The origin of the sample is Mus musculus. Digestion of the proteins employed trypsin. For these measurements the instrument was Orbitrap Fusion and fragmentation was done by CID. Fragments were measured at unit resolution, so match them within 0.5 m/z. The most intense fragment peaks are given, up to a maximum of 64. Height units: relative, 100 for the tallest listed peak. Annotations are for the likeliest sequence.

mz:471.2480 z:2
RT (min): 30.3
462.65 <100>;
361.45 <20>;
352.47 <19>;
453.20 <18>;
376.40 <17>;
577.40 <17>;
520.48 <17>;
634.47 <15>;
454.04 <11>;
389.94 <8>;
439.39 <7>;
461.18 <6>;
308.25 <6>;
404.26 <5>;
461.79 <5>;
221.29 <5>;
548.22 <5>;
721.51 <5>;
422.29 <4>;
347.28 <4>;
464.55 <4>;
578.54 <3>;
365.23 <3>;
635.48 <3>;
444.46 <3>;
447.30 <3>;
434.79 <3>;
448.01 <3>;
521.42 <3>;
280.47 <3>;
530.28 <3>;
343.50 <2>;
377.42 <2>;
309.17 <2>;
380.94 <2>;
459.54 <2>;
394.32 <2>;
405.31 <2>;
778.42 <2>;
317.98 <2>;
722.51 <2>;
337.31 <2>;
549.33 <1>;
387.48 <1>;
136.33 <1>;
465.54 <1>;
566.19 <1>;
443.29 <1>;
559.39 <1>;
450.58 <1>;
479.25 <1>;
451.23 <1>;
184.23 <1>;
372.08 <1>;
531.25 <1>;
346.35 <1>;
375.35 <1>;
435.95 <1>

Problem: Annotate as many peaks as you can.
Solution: 376.40 = y1 +K(+229.16); 520.48 = y3 +GS; 577.40 = y4 +G; 634.47 = y5 +G; 721.51 = y6 +S; 361.45 = y6 2+; 389.94 = y7 2+ +G; 221.29 = b2 +YG; 308.25 = b3 +S; 365.23 = b4 +G; 422.29 = b5 +G; 352.47 = y6-H2O 2+; 347.28 = b4-H2O; 404.26 = b5-H2O; 462.65 = parent-H2O 2+; 377.42 = y1 M+1; 405.31 = b5-H2O M+1; 521.42 = y3 M+1; 578.54 = y4 M+1; 635.48 = y5 M+1; 722.51 = y6 M+1

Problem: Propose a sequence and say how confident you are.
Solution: YGSGGGSK(+229.16) 99%

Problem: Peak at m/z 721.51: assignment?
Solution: The ion y6 accounts for m/z 721.51: the last 6 residues (SGGGSK), charge 1+.

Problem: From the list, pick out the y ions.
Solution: y1, y3, y4, y5, y6 and y7.

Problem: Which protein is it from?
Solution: Keratin, type II cytoskeletal 2 epidermal (KRT2, P35908, Homo sapiens), residues 573 to 580.